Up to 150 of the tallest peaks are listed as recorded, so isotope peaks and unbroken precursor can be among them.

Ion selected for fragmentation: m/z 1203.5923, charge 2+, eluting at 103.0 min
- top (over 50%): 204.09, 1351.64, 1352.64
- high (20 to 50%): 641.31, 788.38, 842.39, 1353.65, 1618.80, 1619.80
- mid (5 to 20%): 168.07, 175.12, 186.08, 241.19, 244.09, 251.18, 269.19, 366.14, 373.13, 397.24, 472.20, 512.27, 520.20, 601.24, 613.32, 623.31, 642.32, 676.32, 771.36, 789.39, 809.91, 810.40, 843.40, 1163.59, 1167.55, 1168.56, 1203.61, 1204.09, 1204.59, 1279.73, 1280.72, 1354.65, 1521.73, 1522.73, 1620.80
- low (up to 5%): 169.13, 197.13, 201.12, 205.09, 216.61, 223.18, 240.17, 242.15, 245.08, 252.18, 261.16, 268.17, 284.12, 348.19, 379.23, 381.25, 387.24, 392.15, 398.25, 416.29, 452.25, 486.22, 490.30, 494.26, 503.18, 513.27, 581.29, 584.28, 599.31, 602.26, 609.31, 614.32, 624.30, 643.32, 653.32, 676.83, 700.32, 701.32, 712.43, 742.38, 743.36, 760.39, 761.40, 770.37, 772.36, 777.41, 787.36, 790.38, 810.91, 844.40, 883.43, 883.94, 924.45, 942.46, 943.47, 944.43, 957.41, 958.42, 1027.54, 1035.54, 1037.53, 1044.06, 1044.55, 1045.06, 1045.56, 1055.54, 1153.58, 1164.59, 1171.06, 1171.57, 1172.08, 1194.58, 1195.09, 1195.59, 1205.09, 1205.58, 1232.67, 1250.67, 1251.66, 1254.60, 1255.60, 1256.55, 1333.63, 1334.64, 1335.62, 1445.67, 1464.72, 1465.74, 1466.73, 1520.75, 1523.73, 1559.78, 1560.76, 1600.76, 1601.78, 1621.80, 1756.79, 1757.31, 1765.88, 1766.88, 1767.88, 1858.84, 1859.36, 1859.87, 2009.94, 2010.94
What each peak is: y1 +R (175.12), y3 +C[+57.0215]H (472.20), y4 +E (601.24), y5 +V (700.32), y6 +A (771.36), y7 +A (842.39), y8 +D (957.41), y10 +PL (1167.55), y10²⁺ (584.28), y11 +S (1254.60), y12 +P (1351.64), y12²⁺ (676.32), y13 +I (1464.72), y14 +G (1521.73), y15 +P (1618.80), y15²⁺ (809.91), y16 +F (1765.88), y16²⁺ (883.43), y18 +DE (2009.94), b2 +[+42.0106]-LL (269.19), b3 +Q (397.24), b4 +D (512.27), b5 +E (641.31), b6 +F (788.38), b8 +PG (942.46), b9 +I (1055.54), y12-H2O (1333.63), y12-NH3 (1334.64), y15-NH3 (1601.78), b2-H2O (251.18), b3-H2O (379.23), b4-H2O (494.26), b5-H2O (623.31), b6-H2O (770.37), b8-H2O (924.45), b9-H2O (1037.53), a2 (241.19), a5 (613.32), a6 (760.39), parent-H2O²⁺ (1194.58), parent-NH3²⁺ (1195.09), int(LQ) (242.15), int(QD) (244.09), int(DE) (245.08), int(PGI) (268.17), int(QDE) (373.13), int(DEF) (392.15), int(PGIPS) (452.25), int(LQDE) (486.22), int(QDEF) (520.20), int(PSPLDA) (581.29), b2-H2O iso1 (252.18), b3 iso1 (398.25), b4 iso1 (513.27), b5 iso1 (642.32), b5 iso2 (643.32), y5 iso1 (701.32), a6 iso1 (761.40), y6 iso1 (772.36), b6 iso1 (789.39), b6 iso2 (790.38), y15²⁺ iso1 (810.40), y15²⁺ iso2 (810.91), y7 iso1 (843.40), y7 iso2 (844.40), y16²⁺ iso1 (883.94), y8 iso1 (958.42), y10 iso1 (1168.56), parent-NH3²⁺ iso1 (1195.59), y11 iso1 (1255.60), y12 iso1 (1352.64), y12 iso2 (1353.65), y12 iso3 (1354.65), y14 iso1 (1522.73), y14 iso2 (1523.73), y15 iso1 (1619.80), y15 iso2 (1620.80), y15 iso3 (1621.80), y16 iso1 (1766.88), y16 iso2 (1767.88), y18 iso1 (2010.94)
Rank 1: [+42.0106]-LLQDEFPGIPSPLDAAVEC[+57.0215]HR (0.85)
Formula: C106H164N28O34S
Precursor mass error: +0.6 ppm
Intensity explained: 72%
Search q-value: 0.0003
Taxon: Homo sapiens
Observed mass: 2405.170 Da

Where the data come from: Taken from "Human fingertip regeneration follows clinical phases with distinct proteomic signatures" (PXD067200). The sample material stems from Homo sapiens. Human fingertip amputations were treated with a silicone finger cap with a reservoir from which wound fluid was collected at regular intervals during regeneration. Wound fluid proteomes were profiled by gel-based LC-MS/MS to characterize four clinically defined regeneration phases (coagulation, hypergranulation, proliferation, epithelialization). Each wound fluid sample was separated on a gel and cut into several regions that were measured separately. Recorded for this sample: material: wound fluid; clinical group: fingertip amputation wound; treatment: silicone finger cap. Proteolysis: trypsin. Measured on Q Exactive HF.